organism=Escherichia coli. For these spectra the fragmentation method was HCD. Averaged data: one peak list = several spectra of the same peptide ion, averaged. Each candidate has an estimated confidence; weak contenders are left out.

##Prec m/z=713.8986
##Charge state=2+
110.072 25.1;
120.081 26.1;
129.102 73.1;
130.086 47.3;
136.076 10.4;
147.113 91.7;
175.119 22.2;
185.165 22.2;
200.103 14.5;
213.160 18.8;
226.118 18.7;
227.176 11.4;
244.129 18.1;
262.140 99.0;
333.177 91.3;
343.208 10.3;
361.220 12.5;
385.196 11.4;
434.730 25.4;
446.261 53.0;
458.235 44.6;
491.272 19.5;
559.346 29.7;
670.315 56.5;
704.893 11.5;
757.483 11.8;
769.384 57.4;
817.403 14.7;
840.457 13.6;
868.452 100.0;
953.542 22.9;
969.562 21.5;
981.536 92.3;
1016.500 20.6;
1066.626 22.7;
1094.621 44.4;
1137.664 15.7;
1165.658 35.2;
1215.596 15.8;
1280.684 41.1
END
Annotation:
m/z 147.113: y1
m/z 262.140: y2
m/z 333.177: y3
m/z 446.261: y4
m/z 559.346: y5
m/z 757.483: y7
m/z 969.562: y9
m/z 343.208: b3
m/z 458.235: b4
m/z 670.315: b6
m/z 769.384: b7
m/z 385.196: b7^2
m/z 868.452: b8
m/z 434.730: b8^2
m/z 981.536: b9
m/z 491.272: b9^2
m/z 1094.621: b10
m/z 1165.658: b11
m/z 1280.684: b12
m/z 129.102: y1-H2O
m/z 130.086: y1-NH3
m/z 244.129: y2-H2O
m/z 840.457: a8
m/z 953.542: a9
m/z 1066.626: a10
m/z 1137.664: a11
m/z 704.893: prec-H2O^2
m/z 185.165: internal-VL-CO
m/z 213.160: internal-VL
m/z 227.176: internal-LL
Peptide: VSRDPDVVLLADK
Probability correct: 0.99
Modifications: none
Theoretical neutral mass: 1425.7827 Da